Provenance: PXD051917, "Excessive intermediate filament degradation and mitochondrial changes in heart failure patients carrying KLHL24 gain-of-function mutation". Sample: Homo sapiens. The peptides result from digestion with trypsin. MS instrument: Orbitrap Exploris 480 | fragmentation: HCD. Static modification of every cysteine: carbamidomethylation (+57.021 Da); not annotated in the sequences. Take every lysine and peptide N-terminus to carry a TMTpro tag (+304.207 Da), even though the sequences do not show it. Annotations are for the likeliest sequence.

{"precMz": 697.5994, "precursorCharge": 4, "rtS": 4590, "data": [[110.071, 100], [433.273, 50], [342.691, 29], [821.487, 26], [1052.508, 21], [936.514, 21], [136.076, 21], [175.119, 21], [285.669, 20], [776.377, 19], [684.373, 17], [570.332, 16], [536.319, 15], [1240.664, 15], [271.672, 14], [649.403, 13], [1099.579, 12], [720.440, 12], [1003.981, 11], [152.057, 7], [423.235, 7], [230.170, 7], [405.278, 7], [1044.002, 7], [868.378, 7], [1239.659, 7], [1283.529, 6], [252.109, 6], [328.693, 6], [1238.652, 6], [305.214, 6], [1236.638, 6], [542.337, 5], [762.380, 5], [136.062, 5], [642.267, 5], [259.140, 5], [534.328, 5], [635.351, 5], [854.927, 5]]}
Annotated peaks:
175.119,y1 +R
423.235,y3 +FT
536.319,y4 +L
649.403,y5 +I
720.440,y6 +A
821.487,y7 +T
936.514,y8 +D
1099.579,y9 +Y
1003.981,y17^2
1052.508,y18^2 +P
433.273,b1 +Q
570.332,b2 +H
285.669,b2^2
684.373,b3 +N
342.691,b3^2
1236.638,b8
776.377,b11^2 +DAE
259.140,y2-NH3
1044.002,y18-NH3^2
405.278,a1
542.337,a2
252.109,int HN
110.071,H immonium
136.076,Y immonium
305.214,whole tag
Best match: QHNPPSDRDAEHYDTAILFTR
How sure: near certain, 99%
Formula: C115[13C]7H184N34[15N]2O39
Precursor mass error: -0.4 ppm
Bond coverage: 14 of 20
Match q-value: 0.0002
Organism: Homo sapiens